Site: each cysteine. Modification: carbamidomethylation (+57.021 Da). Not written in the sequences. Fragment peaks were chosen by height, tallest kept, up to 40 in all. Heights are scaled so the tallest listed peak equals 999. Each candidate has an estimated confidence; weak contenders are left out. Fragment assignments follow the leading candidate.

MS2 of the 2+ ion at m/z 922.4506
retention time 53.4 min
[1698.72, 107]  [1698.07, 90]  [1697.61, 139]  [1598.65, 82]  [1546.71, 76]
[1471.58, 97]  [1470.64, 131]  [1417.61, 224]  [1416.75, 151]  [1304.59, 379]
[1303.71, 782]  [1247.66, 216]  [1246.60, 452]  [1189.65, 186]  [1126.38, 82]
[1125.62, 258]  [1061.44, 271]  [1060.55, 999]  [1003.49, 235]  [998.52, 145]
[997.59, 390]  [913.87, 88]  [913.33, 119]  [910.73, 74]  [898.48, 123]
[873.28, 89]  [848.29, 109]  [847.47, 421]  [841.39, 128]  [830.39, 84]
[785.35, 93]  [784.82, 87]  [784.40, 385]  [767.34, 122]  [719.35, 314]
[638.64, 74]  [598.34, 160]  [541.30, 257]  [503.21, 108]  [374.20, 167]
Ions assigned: 374.20 -> y4 | 503.21 -> y5 +E | 719.35 -> y7 +SE | 847.47 -> y8 +Q | 1003.49 -> y10 +GV | 1060.55 -> y11 +G | 1189.65 -> y12 +E | 1246.60 -> y13 +G | 1303.71 -> y14 +G | 1416.75 -> y15 +L | 873.28 -> y18++ +AQE | 541.30 -> b5 | 598.34 -> b6 +G | 784.40 -> b8 +GE | 841.39 -> b9 +G | 898.48 -> b10 +G | 997.59 -> b11 +V | 1125.62 -> b12 +Q | 1470.64 -> b15 +SEE | 1598.65 -> b17 +GA | 830.39 -> y8-NH3 | 767.34 -> b8-NH3 | 913.33 -> p-H2O++ | 848.29 -> y8 isotope | 998.52 -> b11 isotope | 1061.44 -> y11 isotope | 1247.66 -> y13 isotope | 1304.59 -> y14 isotope | 1471.58 -> b15 isotope
Rank 1: VAQELGGEGGVQSEEGAVK [99%]
Mods: none
Formula: C76H126N22O31
Theoretical neutral mass: 1842.8959 Da
Precursor mass error: -5.0 ppm
Bonds covered: 13 of 18
From protein: arginine--tRNA ligase (AB1Y20_010205, A0AB34K6G7)
Protein positions: 540-558
Species: Prymnesium parvum
Observed mass: 1842.887 Da
Order taken from the database: A2-E4, S13-E14, G16-A17, V18-K19

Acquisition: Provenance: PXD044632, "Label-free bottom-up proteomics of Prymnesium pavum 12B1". Material from Prymnesium parvum was analysed. Conditions of this sample: strain: 12B1; material: lyophilized cell pellet; extract: tryptic peptides (urea/SDS lysate). Proteins were subjected to digestion with trypsin. Run on Orbitrap Fusion, fragmented with CID. Fragment m/z values are accurate only to about 0.5.